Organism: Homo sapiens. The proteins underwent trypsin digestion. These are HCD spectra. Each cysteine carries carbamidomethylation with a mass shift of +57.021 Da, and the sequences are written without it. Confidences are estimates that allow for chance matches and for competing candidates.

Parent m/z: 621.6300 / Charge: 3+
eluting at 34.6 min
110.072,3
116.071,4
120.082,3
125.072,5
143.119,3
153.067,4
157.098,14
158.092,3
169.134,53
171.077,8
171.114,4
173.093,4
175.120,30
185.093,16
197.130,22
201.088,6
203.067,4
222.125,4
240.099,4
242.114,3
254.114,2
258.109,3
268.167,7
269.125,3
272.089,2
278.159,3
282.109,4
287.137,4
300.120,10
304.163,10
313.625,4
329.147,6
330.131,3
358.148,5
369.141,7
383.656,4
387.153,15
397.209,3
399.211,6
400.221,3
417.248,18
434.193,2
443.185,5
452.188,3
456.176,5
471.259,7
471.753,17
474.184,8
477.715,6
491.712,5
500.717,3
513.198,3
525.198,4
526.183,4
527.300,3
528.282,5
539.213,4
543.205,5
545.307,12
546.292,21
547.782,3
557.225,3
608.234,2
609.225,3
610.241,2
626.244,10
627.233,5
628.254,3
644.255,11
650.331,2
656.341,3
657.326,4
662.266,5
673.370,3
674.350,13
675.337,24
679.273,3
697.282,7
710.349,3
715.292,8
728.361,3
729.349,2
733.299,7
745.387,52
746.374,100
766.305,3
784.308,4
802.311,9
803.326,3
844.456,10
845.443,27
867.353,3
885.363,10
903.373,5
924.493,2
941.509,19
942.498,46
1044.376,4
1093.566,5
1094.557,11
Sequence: SPSDSSTASTPVAEQIER isolated at M+1, probability 0.80; or SPSDSSTASTPVAEQ(deam)IER, probability 0.10
The 1 Da shift has two readings: isotope or deamidation.
Source protein: Drebrin (DBN1, Q16643)
Precursor neutral mass: 1861.868 Da (M+1 peak)
Peak identities, taking the likeliest candidate:
ion	m/z
y1	175.12
y2	304.16
y3	417.25
y4	545.31
y5	674.35
y6	745.39
y7	844.46
y8	941.51
y8++	471.26
b2	185.09
b4	387.15
b5	474.18
b7	662.27
b8	733.30
y1-NH3	158.09
y2-NH3	287.14
y3-NH3	400.22
y4-H2O	527.30
y4-NH3	528.28
y5-H2O	656.34
y5-NH3	657.33
y6-NH3	728.36
b3-H2O	254.11
b4-H2O	369.14
b5-H2O	456.18
b6-H2O	543.21
b7-H2O	644.26
b8-H2O	715.29
b10-H2O	903.37
a2	157.10
PVA internal	268.17
PSD-H2O internal	282.11
PSD internal	300.12
AEQ internal	329.15
PVAE internal	397.21